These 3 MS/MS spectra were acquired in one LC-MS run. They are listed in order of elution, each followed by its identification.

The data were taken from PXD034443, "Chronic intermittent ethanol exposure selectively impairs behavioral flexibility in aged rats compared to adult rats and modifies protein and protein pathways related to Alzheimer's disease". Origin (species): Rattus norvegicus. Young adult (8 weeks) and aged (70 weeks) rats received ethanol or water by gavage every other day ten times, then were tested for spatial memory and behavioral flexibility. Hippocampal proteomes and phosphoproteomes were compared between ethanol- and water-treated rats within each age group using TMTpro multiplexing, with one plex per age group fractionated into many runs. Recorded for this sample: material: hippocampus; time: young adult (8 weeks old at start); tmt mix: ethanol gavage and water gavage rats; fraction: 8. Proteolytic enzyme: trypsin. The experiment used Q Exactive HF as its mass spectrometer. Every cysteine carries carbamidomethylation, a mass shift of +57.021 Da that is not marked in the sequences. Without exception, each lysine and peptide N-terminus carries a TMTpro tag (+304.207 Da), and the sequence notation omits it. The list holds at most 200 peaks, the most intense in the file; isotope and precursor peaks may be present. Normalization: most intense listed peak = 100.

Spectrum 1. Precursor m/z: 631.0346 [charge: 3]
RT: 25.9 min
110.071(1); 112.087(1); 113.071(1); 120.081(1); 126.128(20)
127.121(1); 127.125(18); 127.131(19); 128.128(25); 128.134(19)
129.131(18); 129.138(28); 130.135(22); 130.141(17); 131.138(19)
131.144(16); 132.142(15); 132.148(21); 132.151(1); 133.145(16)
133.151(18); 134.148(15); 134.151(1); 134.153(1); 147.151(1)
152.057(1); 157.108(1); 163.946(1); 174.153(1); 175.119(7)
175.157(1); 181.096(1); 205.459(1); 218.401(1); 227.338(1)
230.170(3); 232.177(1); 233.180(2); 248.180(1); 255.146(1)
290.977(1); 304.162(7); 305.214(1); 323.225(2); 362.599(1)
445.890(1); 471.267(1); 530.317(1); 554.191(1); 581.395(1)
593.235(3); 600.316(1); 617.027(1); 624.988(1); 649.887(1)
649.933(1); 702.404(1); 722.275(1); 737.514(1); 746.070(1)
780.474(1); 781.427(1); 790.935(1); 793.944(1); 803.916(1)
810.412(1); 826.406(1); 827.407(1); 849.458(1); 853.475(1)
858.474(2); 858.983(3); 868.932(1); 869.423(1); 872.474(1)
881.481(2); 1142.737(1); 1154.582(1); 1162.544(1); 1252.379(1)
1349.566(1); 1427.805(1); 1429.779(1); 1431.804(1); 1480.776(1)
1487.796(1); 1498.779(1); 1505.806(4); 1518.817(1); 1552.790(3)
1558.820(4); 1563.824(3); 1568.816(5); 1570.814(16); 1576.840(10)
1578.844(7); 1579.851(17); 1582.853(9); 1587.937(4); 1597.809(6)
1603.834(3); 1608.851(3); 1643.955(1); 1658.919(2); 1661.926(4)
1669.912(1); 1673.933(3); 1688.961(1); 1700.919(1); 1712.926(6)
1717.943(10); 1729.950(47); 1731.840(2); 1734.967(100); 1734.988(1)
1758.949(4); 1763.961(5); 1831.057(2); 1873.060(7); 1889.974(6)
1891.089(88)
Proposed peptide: KKECEER (90%)
Theoretical neutral mass: 1890.0815 Da | Backbone bonds with an ion: 5 of 6
Peaks accounted for:
| m/z | ion |
|---|---|
| 112.087 | imm R-17 |
| 126.128 | reporter ion |
| 127.121 | reporter ion |
| 127.125 | reporter ion |
| 127.131 | reporter ion |
| 128.128 | reporter ion |
| 128.134 | reporter ion |
| 129.131 | reporter ion |
| 129.138 | reporter ion |
| 130.135 | reporter ion |
| 130.141 | reporter ion |
| 131.138 | reporter ion |
| 131.144 | reporter ion |
| 132.142 | reporter ion |
| 132.148 | reporter ion |
| 132.151 | reporter ion |
| 133.145 | reporter ion |
| 133.151 | reporter ion |
| 134.148 | reporter ion |
| 134.151 | reporter ion |
| 134.153 | reporter ion |
| 157.108 | y1-18 |
| 175.119 | y1 |
| 304.162 | y2 |
| 305.214 | intact tag |
| 593.235 | y4 |
| 649.933 | b3^2 |
| 722.275 | y5 |
| 737.514 | b1 |
| 1154.582 | y6 |
| 1587.937 | b5 |
| 1891.089 | parent |

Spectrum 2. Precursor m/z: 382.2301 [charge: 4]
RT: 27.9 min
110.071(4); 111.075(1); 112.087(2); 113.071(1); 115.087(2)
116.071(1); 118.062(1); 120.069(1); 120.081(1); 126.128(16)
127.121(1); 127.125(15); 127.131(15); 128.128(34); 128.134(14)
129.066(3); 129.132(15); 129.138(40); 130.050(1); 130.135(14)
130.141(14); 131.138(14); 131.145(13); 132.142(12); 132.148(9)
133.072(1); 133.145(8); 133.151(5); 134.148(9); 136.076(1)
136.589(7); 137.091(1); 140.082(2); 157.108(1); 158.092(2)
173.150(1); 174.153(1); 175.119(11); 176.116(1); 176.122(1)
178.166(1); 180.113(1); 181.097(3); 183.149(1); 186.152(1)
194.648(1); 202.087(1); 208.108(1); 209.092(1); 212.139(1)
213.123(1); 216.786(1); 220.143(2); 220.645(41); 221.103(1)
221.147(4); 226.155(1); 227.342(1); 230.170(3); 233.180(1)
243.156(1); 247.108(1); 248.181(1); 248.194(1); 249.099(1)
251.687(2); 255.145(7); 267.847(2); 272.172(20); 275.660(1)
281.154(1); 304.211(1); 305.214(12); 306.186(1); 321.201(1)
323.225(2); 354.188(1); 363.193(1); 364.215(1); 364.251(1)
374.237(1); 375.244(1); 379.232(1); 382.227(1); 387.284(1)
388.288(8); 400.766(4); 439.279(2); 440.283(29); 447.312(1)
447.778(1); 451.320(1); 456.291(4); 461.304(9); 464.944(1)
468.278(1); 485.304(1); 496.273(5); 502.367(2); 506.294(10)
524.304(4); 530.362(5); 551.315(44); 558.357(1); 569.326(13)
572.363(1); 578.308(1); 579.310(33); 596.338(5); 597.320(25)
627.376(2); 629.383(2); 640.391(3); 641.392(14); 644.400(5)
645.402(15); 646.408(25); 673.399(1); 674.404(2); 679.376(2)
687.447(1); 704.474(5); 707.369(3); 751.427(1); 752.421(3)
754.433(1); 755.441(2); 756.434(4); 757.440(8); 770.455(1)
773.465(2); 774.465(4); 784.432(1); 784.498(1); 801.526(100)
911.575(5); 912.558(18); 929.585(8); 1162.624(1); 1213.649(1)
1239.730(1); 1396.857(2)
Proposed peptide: EYQPKPR (99%)
Theoretical neutral mass: 1524.8910 Da | Backbone bonds with an ion: 5 of 6
Peaks accounted for:
| m/z | ion |
|---|---|
| 112.087 | imm R-17 |
| 126.128 | reporter ion |
| 127.121 | reporter ion |
| 127.125 | reporter ion |
| 127.131 | reporter ion |
| 128.128 | reporter ion |
| 128.134 | reporter ion |
| 129.132 | reporter ion |
| 129.138 | reporter ion |
| 130.135 | reporter ion |
| 130.141 | reporter ion |
| 131.138 | reporter ion |
| 131.145 | reporter ion |
| 132.142 | reporter ion |
| 132.148 | reporter ion |
| 133.145 | reporter ion |
| 133.151 | reporter ion |
| 134.148 | reporter ion |
| 136.076 | imm Y |
| 136.589 | y2^2 |
| 137.091 | y2^2 13C |
| 157.108 | y1-18 |
| 158.092 | y1-17 |
| 175.119 | y1 |
| 176.122 | y1 13C |
| 255.145 | y2-17 |
| 267.847 | y4^3 |
| 272.172 | y2 |
| 305.214 | intact tag |
| 382.227 | parent^4 |
| 502.367 | internal-PK-28 |
| 530.362 | internal-PK |
| 569.326 | a2 |
| 579.310 | b2-18 |
| 597.320 | b2 |
| 687.447 | y3-17 |
| 704.474 | y3 |
| 707.369 | b3-18 |
| 784.498 | y4-17 |
| 801.526 | y4 |
| 912.558 | y5-17 |
| 929.585 | y5 |

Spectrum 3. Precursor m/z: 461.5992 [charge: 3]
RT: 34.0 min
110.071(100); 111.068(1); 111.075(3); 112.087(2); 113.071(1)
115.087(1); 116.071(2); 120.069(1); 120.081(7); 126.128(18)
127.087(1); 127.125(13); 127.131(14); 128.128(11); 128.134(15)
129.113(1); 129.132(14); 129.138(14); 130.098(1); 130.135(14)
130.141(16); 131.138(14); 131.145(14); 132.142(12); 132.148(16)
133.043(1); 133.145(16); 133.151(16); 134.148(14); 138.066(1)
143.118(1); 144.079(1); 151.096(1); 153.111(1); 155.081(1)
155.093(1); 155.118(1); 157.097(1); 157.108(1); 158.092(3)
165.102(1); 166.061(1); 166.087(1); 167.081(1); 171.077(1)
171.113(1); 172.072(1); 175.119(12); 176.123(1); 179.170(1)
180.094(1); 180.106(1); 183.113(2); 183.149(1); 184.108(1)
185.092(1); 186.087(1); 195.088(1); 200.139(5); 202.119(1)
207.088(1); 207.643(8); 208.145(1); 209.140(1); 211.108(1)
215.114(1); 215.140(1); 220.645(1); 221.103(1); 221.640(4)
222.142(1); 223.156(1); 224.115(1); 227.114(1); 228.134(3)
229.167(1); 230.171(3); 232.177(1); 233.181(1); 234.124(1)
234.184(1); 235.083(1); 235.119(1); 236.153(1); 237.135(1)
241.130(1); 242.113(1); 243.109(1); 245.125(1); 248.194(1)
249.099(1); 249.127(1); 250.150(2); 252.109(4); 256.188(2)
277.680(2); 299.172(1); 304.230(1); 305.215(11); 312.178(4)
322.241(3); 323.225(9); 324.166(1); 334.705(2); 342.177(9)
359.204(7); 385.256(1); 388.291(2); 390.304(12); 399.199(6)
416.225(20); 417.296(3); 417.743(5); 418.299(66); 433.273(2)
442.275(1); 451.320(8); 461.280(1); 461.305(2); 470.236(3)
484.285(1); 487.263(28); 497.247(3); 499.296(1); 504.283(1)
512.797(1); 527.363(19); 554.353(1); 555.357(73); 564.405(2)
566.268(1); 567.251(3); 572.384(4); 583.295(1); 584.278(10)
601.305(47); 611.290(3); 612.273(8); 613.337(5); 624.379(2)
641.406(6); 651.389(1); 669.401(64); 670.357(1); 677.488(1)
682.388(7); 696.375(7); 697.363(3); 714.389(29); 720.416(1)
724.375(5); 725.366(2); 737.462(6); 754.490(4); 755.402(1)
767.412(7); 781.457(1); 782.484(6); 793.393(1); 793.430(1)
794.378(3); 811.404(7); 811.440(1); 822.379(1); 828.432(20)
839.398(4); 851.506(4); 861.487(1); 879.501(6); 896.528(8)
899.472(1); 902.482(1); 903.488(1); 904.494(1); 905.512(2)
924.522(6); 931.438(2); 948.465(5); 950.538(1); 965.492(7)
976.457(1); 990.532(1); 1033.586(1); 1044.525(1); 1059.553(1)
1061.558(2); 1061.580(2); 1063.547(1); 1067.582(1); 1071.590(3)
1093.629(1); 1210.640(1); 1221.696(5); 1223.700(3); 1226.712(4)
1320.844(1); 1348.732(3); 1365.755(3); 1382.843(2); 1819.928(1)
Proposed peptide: LHNLNAGPSR (99%)
Theoretical neutral mass: 1381.7751 Da | Backbone bonds with an ion: 8 of 9
Peaks accounted for:
| m/z | ion |
|---|---|
| 110.071 | imm H |
| 111.075 | imm H 13C |
| 112.087 | imm R-17 |
| 126.128 | reporter ion |
| 127.087 | internal-GP-28 |
| 127.125 | reporter ion |
| 127.131 | reporter ion |
| 128.128 | reporter ion |
| 128.134 | reporter ion |
| 129.113 | imm R |
| 129.132 | reporter ion |
| 129.138 | reporter ion |
| 130.135 | reporter ion |
| 130.141 | reporter ion |
| 131.138 | reporter ion |
| 131.145 | reporter ion |
| 132.142 | reporter ion |
| 132.148 | reporter ion |
| 133.145 | reporter ion |
| 133.151 | reporter ion |
| 134.148 | reporter ion |
| 155.081 | internal-GP |
| 157.097 | internal-PS-28 |
| 157.108 | y1-18 |
| 158.092 | y1-17 |
| 167.081 | internal-PS-18 |
| 175.119 | y1 |
| 176.123 | y1 13C |
| 180.106 | y3^2 |
| 185.092 | internal-PS |
| 186.087 | internal-NA |
| 200.139 | internal-NL-28 |
| 224.115 | internal-HN-28 |
| 228.134 | internal-NL |
| 242.113 | internal-GPS |
| 243.109 | internal-NAG |
| 245.125 | y2-17 |
| 252.109 | internal-HN |
| 299.172 | internal-LNA |
| 305.215 | intact tag |
| 342.177 | y3-17 |
| 359.204 | y3 |
| 390.304 | a1 |
| 399.199 | y4-17 |
| 416.225 | y4 |
| 418.299 | b1 |
| 470.236 | y5-17 |
| 484.285 | b6^2 |
| 487.263 | y5 |
| 504.283 | b7-17^2 |
| 512.797 | b7^2 |
| 527.363 | a2 |
| 555.357 | b2 |
| 583.295 | y6-18 |
| 584.278 | y6-17 |
| 601.305 | y6 |
| 641.406 | a3 |
| 651.389 | b3-18 |
| 669.401 | b3 |
| 696.375 | y7-18 |
| 697.363 | y7-17 |
| 714.389 | y7 |
| 754.490 | a4 |
| 782.484 | b4 |
| 811.404 | y8-17 |
| 828.432 | y8 |
| 879.501 | b5-17 |
| 896.528 | b5 |
| 948.465 | y9-17 |
| 950.538 | b6-17 |
| 965.492 | y9 |
Probable co-eluting peptide: HGNTPLHVACK, 4+, precursor 461.26. Ions: y1 451.320, b2 499.296, b3 613.337, y3 682.388, y4 781.457, b5 811.440, b6 924.522, b7 1061.580